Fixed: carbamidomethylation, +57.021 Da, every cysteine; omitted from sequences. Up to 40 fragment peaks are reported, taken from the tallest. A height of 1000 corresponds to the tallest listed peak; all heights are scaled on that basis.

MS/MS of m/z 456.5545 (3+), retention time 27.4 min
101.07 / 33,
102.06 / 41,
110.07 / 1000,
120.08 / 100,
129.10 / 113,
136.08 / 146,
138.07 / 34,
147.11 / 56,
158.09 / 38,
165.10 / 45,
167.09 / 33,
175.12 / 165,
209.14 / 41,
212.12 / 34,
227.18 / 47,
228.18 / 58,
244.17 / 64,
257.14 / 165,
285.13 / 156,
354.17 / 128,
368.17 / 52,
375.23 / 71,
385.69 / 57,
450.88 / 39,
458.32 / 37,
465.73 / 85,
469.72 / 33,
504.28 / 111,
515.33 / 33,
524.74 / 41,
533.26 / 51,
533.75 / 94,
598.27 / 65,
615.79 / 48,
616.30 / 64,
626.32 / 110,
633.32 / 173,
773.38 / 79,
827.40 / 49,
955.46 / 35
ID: HFQQGHEELSR (prob. 99%)
Modified residues: none | Formula: C58H86N20O19 | Share of listed intensity explained: 69% | Bond coverage: 9 of 10 | Measured neutral mass: 1366.642 Da | Order not fixed by the main ion series: L9-S10
Peaks accounted for:
101.07 / 33 = Q immonium,
102.06 / 41 = E immonium,
110.07 / 1000 = H immonium,
120.08 / 100 = F immonium,
129.10 / 113 = unassigned,
136.08 / 146 = unassigned,
138.07 / 34 = unassigned,
147.11 / 56 = unassigned,
158.09 / 38 = y1-NH3,
165.10 / 45 = unassigned,
167.09 / 33 = unassigned,
175.12 / 165 = y1,
209.14 / 41 = unassigned,
212.12 / 34 = unassigned,
227.18 / 47 = unassigned,
228.18 / 58 = unassigned,
244.17 / 64 = unassigned,
257.14 / 165 = a2,
285.13 / 156 = b2,
354.17 / 128 = unassigned,
368.17 / 52 = b6(2+),
375.23 / 71 = y3,
385.69 / 57 = y6(2+),
450.88 / 39 = prec-NH3(3+),
458.32 / 37 = unassigned,
465.73 / 85 = unassigned,
469.72 / 33 = y8-NH3(2+),
504.28 / 111 = y4,
515.33 / 33 = unassigned,
524.74 / 41 = unassigned,
533.26 / 51 = y9-H2O(2+),
533.75 / 94 = y9-NH3(2+),
598.27 / 65 = b5,
615.79 / 48 = y10(2+),
616.30 / 64 = y5-NH3,
626.32 / 110 = unassigned,
633.32 / 173 = y5,
773.38 / 79 = unassigned,
827.40 / 49 = y7,
955.46 / 35 = y8

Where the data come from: The sample analysed here came from Homo sapiens. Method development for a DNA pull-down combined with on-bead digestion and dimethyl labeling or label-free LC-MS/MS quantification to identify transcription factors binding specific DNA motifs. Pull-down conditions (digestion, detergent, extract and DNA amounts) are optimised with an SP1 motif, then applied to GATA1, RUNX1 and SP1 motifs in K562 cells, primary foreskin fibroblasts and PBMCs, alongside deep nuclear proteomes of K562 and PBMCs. Recorded for this sample: material: peripheral blood mononuclear cell nuclear extract; treatment: none (nuclear proteome); extract: nuclear extract, FASP digest; method: label-free, UPS2 spike-in. The fragmentation method was HCD.